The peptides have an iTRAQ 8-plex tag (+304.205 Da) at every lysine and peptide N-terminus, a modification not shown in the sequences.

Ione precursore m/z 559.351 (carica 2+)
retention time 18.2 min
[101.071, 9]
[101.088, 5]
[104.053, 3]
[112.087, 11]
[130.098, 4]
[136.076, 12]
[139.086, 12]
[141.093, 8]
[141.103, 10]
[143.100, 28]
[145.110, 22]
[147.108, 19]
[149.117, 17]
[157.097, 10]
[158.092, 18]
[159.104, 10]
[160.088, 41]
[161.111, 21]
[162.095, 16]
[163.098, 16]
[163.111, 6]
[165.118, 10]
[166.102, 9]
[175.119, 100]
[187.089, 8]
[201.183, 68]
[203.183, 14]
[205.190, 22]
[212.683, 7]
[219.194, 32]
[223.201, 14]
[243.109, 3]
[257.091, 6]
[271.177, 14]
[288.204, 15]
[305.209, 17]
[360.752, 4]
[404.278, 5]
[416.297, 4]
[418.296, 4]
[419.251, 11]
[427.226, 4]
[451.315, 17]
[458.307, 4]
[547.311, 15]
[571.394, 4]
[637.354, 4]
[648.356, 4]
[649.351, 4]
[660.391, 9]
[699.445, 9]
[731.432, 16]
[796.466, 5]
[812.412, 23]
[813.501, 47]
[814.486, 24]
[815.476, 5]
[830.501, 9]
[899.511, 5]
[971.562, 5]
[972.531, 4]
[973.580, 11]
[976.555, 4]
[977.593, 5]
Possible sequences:
- NQLAVLR	confident, 99%
Chemical formula: C42[13C]7H88N15[15N]O13 | Calculated monoisotopic mass: 1116.6922 Da | Cleavages seen: 6 of 6 | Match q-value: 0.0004 | From protein: Charged multivesicular body protein 3 (A0A3Q1GNA8) | Protein positions: 93-99 | Taxon: Acanthochromis polyacanthus | Precursor neutral mass: 1116.687 Da | Order not shown by the fragments: none
Peak identities: 175.119 y(1) | 158.092 y(1)-NH3 | 305.209 intact tag | 731.432 b(4) | 547.311 b(2) | 288.204 y(2) | 271.177 y(2)-NH3 | 112.087 immonium R-NH3 | 419.251 b(1) | 699.445 y(6) | 101.071 immonium Q | 830.501 b(5) | 660.391 b(3) | 571.394 y(5) | 458.307 y(4)

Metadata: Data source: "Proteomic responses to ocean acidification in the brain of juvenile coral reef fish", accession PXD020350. The sample was obtained from Acanthochromis polyacanthus. Recorded for this sample: material: whole brain; time: juvenile, 5 weeks old; extract: protein, tryptic peptides, SCX fractionated; mixed channels: control and elevated CO2 (short-term, long-term, inter-generational) for sensitive and tolerant parental phenotypes. Proteins were subjected to digestion with trypsin. Acquired on Q Exactive HF.